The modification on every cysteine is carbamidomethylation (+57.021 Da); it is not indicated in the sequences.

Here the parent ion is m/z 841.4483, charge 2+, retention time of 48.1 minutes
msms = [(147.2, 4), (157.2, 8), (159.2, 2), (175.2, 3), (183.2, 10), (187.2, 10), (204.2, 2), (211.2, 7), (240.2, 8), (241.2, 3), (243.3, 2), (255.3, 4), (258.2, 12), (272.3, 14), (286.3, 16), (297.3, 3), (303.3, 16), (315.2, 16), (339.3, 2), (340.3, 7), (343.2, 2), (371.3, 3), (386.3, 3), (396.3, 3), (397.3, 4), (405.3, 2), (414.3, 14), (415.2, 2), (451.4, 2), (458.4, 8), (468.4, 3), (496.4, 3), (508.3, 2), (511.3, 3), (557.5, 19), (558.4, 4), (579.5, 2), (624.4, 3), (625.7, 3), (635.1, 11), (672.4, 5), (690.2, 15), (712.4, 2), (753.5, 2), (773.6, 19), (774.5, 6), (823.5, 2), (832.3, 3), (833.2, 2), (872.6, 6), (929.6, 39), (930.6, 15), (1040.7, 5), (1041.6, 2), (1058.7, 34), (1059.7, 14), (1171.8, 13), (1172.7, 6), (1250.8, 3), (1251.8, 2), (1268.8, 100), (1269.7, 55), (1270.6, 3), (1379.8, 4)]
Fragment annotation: y1 +R (175.2), y2 +P (272.3), y3 +V (371.3), y4 +S (458.4), y5 +V (557.5), y6 +D (672.4), y7 +T (773.6), y8 +V (872.6), y9 +G (929.6), y10 +E (1058.7), y11 +I (1171.8), y12 +P (1268.8), y12++ (635.1), b3 +VGE (286.3), b4 +Q (414.3), b5 +P (511.3), b6 +I (624.4), b7 +E (753.5), y2-NH3 (255.3), y10-H2O (1040.7), y12-H2O (1250.8), y13-NH3 (1379.8), y13-H2O++ (690.2), b4-H2O (396.3), b4-NH3 (397.3), a3 (258.2), a4 (386.3), b4 iso1 (415.2), y5 iso1 (558.4), y7 iso1 (774.5), y9 iso1 (930.6), y10 iso1 (1059.7), y11 iso1 (1172.7), y12 iso1 (1269.7)
Suggested sequence: VGEQPIEGVTDVSVPR (0.99)
Modifications: none
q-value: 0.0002

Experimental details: Sampled organism(s): Trypanosoma brucei. The sample: strain: procyclic form 29-13; material: mitochondrial extract; extract: streptavidin pulldown of biotinylated proteins; genotype: RESC8-TurboID, RESC14 RNAi. Cleavage enzyme: trypsin. Mass spectrometer: Orbitrap Fusion Lumos. Fragmentation method: HCD. Fragment m/z values are accurate only to about 0.5.